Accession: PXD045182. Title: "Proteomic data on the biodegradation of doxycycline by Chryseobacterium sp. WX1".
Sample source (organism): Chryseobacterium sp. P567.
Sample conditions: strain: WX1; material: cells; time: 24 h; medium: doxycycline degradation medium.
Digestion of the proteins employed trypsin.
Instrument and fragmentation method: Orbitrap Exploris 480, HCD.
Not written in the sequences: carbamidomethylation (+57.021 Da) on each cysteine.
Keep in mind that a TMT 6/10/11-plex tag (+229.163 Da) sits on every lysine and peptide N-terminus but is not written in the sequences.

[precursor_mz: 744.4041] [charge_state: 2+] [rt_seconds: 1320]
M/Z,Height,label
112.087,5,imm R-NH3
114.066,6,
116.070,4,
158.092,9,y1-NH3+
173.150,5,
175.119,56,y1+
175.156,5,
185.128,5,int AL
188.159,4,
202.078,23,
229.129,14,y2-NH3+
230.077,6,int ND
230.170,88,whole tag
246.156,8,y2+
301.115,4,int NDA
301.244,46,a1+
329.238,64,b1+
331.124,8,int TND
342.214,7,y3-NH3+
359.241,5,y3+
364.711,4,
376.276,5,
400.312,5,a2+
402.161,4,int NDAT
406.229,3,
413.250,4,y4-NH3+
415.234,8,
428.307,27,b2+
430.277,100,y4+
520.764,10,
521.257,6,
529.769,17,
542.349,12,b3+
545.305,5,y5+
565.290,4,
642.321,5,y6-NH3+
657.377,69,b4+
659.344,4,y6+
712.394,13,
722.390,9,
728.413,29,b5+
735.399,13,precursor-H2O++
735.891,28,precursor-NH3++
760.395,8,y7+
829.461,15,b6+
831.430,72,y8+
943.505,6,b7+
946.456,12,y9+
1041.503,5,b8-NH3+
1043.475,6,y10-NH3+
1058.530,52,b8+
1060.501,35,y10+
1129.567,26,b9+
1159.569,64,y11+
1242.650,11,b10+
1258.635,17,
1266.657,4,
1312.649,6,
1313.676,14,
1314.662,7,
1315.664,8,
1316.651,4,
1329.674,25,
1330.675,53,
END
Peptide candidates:
- VVNDATNDALAR (confidence 99%)
Modified residues: only the fixed ones
Formula: C59[13C]4H107N18[15N]O22
Share of listed intensity explained: 78%
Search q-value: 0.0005
Stretches of unproven order: none